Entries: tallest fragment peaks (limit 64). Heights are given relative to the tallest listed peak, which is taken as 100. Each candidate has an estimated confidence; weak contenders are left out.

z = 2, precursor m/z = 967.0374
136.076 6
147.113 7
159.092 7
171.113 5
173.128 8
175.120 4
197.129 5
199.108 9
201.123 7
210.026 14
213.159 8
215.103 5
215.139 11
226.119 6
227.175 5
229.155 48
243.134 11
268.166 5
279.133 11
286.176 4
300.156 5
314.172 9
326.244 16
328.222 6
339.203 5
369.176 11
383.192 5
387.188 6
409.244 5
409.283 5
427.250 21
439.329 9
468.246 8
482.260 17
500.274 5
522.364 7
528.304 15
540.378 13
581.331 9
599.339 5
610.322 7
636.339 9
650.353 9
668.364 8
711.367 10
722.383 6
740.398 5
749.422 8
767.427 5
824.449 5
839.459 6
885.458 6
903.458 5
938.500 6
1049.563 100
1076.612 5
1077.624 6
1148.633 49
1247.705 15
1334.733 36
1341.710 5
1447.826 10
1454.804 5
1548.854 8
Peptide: VDVATLSVVPQLTGGSVYK
Estimated confidence: 0.99
Modifications: none
Molecular formula: C87H145N21O28
Intensity explained: 52%
Bonds covered: 13 of 18
Observed mass: 1932.060 Da
Order not shown by the fragments: V1-D2, P10-Q11, G14-S16, V17-Y18
Assigned peaks: 136.08: imm Y, 147.11: y1, 171.11: internal VA, 173.13: internal LS-CO, 197.13: internal VP, 201.12: internal LS, 215.10: b2, 215.14: internal TL, 226.12: internal PQ, 286.18: a3, 314.17: b3, 339.20: internal PQL, 387.19: internal DVAT, 409.24: y3, 468.25: b5-H2O, 581.33: b6-H2O, 599.34: b6, 610.32: y6, 668.36: b7-H2O, 711.37: y7, 767.43: b8-H2O, 824.45: y8, 1049.56: y10, 1148.63: y11, 1247.71: y12, 1334.73: y13, 1447.83: y14, 1548.85: y15

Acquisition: Sample species: Homo sapiens. Conditions of this sample: material: lung tissue; clinical group: lung adenocarcinoma tumor; method: nanoLC-MS/MS, Q Exactive Plus, data-dependent, label-free. Fragmentation used: HCD.